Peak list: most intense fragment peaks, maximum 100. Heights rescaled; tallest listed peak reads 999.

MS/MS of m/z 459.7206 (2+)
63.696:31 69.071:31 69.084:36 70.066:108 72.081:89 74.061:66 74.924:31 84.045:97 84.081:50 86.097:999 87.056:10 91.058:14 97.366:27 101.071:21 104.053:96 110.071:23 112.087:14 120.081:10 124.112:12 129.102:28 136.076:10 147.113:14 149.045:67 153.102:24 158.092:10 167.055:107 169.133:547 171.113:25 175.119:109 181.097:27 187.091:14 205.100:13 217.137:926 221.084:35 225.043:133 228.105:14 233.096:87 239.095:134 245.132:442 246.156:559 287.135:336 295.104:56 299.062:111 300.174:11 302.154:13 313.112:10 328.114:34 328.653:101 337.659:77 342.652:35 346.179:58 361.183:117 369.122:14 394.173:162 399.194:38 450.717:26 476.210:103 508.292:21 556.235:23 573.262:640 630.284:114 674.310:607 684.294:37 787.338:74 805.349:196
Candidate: IMTPDDAR
Match probability: 0.99
Lower-ranked matches: none close
Modified residues: none
Error: -1.1 ppm
Share of listed intensity explained: 74%
Protein: Alanine--tRNA ligase (alaS, A1AZL6)
Position in protein: 629-636
Organism: Paracoccus denitrificans
Fragment matches: 70.066 is P immonium, 74.061 is T immonium, 86.097 is L/I immonium, 104.053 is M immonium, 112.087 is R-NH3 immonium, 158.092 is y(1)-NH3, 175.119 is y(1), 205.100 is int MT-CO, 217.137 is a(2), 233.096 is int MT, 245.132 is b(2), 246.156 is y(2), 287.135 is y(5)++, 328.114 is int PDD, 328.653 is y(6)-H2O++, 337.659 is y(6)++, 346.179 is b(3), 361.183 is y(3), 394.173 is y(7)-H2O++, 450.717 is parent-H2O++, 476.210 is y(4), 556.235 is y(5)-NH3, 573.262 is y(5), 674.310 is y(6), 787.338 is y(7)-H2O, 805.349 is y(7)

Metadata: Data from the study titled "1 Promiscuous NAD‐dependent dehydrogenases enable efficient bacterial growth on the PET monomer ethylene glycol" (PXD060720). Taxonomy: Paracoccus denitrificans SD1. The sample: material: cells. Proteins were proteolysed with trypsin. Spectra were recorded on Orbitrap Exploris 480 using HCD fragmentation.